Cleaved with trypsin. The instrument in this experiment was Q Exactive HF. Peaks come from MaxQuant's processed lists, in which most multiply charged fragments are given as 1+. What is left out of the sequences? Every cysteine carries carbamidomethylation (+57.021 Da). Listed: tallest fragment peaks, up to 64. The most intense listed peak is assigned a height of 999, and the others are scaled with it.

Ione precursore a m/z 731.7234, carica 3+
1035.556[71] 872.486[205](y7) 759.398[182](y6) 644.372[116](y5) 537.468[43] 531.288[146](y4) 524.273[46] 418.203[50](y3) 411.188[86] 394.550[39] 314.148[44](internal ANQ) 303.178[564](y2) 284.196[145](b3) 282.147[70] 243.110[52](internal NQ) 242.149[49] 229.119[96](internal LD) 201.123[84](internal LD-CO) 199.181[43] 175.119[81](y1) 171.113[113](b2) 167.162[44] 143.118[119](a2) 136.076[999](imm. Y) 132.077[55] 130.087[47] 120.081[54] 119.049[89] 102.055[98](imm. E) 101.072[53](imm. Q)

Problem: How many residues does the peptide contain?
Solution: Length: 19 residues.

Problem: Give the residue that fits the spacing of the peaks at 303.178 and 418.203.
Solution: Gap: 115.025 | Match: aspartate (D) | Residue mass: 115.027

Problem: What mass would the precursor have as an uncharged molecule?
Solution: Evaluating 3 × (m/z − 1.00728) gives 2192.148 Da.

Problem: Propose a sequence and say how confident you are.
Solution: GLLLANQVGEYYLDLLDQR 99%

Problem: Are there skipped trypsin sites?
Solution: Zero missed sites.